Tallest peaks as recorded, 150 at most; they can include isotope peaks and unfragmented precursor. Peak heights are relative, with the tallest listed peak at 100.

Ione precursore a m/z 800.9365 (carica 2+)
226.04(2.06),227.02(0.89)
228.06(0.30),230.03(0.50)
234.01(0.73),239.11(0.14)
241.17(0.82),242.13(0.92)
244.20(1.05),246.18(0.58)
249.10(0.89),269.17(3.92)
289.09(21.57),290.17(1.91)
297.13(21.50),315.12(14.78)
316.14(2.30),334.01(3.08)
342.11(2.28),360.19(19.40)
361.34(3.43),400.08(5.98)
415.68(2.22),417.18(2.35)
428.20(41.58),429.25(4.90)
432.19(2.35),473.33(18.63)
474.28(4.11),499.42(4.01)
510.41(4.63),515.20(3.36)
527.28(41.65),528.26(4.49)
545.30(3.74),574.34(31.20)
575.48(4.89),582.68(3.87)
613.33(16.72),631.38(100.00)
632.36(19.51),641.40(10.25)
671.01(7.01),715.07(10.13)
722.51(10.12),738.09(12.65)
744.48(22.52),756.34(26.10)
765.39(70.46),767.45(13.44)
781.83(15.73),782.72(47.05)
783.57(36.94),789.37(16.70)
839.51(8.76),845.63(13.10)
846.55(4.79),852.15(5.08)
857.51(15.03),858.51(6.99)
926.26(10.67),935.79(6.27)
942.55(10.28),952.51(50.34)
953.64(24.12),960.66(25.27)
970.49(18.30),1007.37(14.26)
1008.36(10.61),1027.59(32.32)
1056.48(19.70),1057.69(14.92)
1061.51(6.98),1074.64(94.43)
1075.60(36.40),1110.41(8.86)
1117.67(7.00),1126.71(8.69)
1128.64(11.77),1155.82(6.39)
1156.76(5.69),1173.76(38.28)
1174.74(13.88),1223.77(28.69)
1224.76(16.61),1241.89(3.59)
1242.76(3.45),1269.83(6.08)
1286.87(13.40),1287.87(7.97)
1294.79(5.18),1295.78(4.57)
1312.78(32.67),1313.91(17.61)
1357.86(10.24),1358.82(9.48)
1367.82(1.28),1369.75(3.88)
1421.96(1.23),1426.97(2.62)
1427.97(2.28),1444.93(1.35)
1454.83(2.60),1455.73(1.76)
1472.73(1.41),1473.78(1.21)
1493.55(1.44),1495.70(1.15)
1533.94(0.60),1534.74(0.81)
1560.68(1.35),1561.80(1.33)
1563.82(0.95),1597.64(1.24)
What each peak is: y3 = 289.09, y4 = 360.19, y5 = 473.33, y6 = 574.34, y7 = 631.38, y8 = 744.48, y9 = 845.63, y10 = 960.66, y11 = 1074.64, y12 = 1173.76, y13 = 1286.87, y14 = 1357.86, b3 = 315.12, b4 = 428.20, b5 = 527.28, b6 = 641.40, b7 = 756.34, b8 = 857.51, b9 = 970.49, b10 = 1027.59, b11 = 1128.64, b12 = 1241.89, b13 = 1312.78, b14 = 1369.75, y4-H2O = 342.11, y11-H2O = 1056.48, y12-H2O = 1155.82, y13-NH3 = 1269.83, b2-H2O = 226.04, b3-H2O = 297.13, b8-H2O = 839.51, b9-H2O = 952.51, b12-H2O = 1223.77, b13-H2O = 1294.79, a5 = 499.42, a6 or y7-H2O = 613.33, y10-H2O or a9 = 942.55, y4 isotope = 361.34, b4 isotope = 429.25, y5 isotope = 474.28, b5 isotope = 528.26, y6 isotope = 575.48, y7 isotope = 632.36, y9 isotope = 846.55, b8 isotope = 858.51, b9-H2O isotope = 953.64, y11 isotope = 1075.60, y12 isotope = 1174.74, b12 isotope = 1242.76, y13 isotope = 1287.87, b13 isotope = 1313.91, y14 isotope = 1358.82
ID: (cam)-VSALVNDTIGTLAGGR (very likely)
Mods: carbamidomethylation on the N-terminus | Chemical formula: C67H117N21O24 | Precursor mass error: +0.3 ppm | Explained intensity: 70% | Neutral mass: 1599.858 Da

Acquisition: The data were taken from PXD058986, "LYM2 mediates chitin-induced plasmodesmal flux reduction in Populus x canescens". Biological source: Populus tremula x Populus alba. Sample details: strain: INRA 717-1B4; material: leaf; extract: chitin bead affinity pull-down, SDS-PAGE gel slice in-gel tryptic digest. enzyme=trypsin. The measurements were made on LTQ Orbitrap Velos. MS2 resolution: low (0.5 m/z tolerance).